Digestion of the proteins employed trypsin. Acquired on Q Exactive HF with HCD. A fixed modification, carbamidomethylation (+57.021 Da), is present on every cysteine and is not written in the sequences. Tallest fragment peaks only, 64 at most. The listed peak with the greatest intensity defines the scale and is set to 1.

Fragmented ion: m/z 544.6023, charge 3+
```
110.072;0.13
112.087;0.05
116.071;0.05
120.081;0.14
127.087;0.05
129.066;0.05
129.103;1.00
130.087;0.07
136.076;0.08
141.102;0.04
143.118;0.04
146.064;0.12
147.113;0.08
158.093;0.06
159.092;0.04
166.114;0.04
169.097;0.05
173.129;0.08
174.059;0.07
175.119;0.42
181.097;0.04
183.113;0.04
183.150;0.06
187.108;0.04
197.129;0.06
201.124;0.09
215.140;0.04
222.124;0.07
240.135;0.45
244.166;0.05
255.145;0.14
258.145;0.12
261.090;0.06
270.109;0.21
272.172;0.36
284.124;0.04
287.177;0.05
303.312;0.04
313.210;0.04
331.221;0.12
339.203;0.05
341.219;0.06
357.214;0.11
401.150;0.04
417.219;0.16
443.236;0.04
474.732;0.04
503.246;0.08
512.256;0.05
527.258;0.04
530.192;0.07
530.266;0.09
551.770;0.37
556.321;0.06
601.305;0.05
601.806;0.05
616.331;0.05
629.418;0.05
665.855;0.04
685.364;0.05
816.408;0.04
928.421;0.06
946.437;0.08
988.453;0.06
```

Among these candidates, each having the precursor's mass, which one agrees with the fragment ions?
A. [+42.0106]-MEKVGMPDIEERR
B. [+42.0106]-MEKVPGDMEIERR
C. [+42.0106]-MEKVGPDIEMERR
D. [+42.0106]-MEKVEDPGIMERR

B
Number of matched b and y ions: 7 for A, 11 for B, 9 for C and 8 for D.

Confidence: confident, 99%
Peak identities: 112.087 -> imm. R-NH3, 146.064 -> a(1), 158.093 -> y(1)-NH3, 166.114 -> y(2)^2+, 174.059 -> b(1), 175.119 -> y(1), 222.124 -> y(3)-NH3^2+, 270.109 -> internal PGD, 287.177 -> y(4)^2+, 313.210 -> y(2)-H2O, 331.221 -> y(2), 339.203 -> internal EKV-H2O, 357.214 -> internal EKV, 401.150 -> internal PGDM, 417.219 -> y(6)^2+, 443.236 -> y(3)-NH3, 474.732 -> y(7)^2+, 503.246 -> y(8)^2+, 512.256 -> b(4)-H2O, 530.192 -> internal PGDME, 530.266 -> b(4), 551.770 -> y(9)^2+, 556.321 -> y(4)-NH3, 601.305 -> y(10)^2+, 601.806 -> y(10)^2+ M+1, 685.364 -> y(5)-NH3, 816.408 -> y(6)-NH3, 988.453 -> y(8)-NH3